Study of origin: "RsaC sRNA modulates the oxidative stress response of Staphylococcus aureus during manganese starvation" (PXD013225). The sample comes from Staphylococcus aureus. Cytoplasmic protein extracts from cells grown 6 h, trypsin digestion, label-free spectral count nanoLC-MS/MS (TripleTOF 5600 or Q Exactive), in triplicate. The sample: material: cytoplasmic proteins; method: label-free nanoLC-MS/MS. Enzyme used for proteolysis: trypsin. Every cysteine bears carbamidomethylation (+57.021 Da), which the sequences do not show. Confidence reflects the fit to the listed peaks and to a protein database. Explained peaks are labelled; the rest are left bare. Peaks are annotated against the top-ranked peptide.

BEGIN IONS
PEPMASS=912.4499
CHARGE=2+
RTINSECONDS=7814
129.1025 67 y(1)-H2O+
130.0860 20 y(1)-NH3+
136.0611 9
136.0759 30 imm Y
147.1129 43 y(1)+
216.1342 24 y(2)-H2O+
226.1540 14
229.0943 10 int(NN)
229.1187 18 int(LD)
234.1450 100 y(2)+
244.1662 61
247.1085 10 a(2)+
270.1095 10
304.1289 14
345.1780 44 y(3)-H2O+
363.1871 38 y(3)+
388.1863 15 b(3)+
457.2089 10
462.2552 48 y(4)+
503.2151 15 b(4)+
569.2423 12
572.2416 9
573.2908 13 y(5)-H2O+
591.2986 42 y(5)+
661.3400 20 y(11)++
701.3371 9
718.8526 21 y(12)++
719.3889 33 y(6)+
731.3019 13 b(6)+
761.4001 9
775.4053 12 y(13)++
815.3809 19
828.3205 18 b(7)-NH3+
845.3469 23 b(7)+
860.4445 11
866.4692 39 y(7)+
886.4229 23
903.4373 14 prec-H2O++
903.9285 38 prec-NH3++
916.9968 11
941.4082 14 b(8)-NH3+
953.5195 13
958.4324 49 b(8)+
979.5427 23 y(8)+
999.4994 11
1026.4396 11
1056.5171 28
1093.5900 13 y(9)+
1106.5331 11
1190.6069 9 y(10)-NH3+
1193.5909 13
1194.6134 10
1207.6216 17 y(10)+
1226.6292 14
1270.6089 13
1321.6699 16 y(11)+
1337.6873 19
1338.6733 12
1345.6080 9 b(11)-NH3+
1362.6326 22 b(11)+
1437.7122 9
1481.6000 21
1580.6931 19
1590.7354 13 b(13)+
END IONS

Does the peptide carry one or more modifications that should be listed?
Yes, as follows: cyclisation to pyroglutamate on the N-terminus.

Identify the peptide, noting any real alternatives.
(pyro)-QYLDNNNLFKEVESK (90%)

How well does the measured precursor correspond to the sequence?
The calculated m/z is 912.4441, so the error is +6.3 ppm.

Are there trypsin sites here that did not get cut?
Cleavage did not occur after K10; the total is 1.

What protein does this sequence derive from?
Molybdate-binding protein (modA, A0A380DRT4), residues 174 to 188 (not unique: other genes encoding it, 2).